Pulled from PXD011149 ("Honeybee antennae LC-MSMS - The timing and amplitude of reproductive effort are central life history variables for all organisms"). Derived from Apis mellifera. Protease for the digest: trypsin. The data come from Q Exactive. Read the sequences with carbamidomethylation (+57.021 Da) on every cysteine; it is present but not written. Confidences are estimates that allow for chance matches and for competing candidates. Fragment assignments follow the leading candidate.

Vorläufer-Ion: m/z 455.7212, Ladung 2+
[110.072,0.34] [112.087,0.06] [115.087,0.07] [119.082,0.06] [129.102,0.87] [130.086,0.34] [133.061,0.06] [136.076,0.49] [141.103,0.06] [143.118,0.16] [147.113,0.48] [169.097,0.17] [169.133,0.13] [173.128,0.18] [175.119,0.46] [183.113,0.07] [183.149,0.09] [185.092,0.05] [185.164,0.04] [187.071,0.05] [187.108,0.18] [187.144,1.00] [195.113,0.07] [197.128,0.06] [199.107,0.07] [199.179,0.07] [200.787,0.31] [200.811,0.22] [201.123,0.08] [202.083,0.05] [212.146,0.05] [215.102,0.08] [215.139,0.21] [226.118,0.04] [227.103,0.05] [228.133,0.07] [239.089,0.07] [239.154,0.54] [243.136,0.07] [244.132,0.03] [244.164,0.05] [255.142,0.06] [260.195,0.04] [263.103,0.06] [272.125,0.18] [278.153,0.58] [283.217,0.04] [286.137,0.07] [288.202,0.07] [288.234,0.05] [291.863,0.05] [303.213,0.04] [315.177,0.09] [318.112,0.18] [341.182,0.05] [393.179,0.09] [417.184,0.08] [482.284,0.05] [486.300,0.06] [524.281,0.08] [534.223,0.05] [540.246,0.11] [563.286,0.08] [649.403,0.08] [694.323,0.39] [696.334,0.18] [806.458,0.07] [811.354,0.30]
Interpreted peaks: 147.11 = y1 +K | 278.15 = y2 +M | 393.18 = y3 +D | 540.25 = y4 +F | 696.33 = y6 +GV | 811.35 = y7 +D | 215.10 = b2 +VD | 272.13 = b3 +G | 129.10 = y1-H2O | 130.09 = y1-NH3 | 187.11 = a2 | 244.13 = a3
Suggested sequence: VDGVFDMK
ID confidence: very high
Formula: C40H63N9O13S
Theoretical neutral mass: 909.4266 Da
Precursor mass error: +1.4 ppm
Matched intensity: 32%
Backbone bonds with an ion: 7 of 7
Organism: Apis mellifera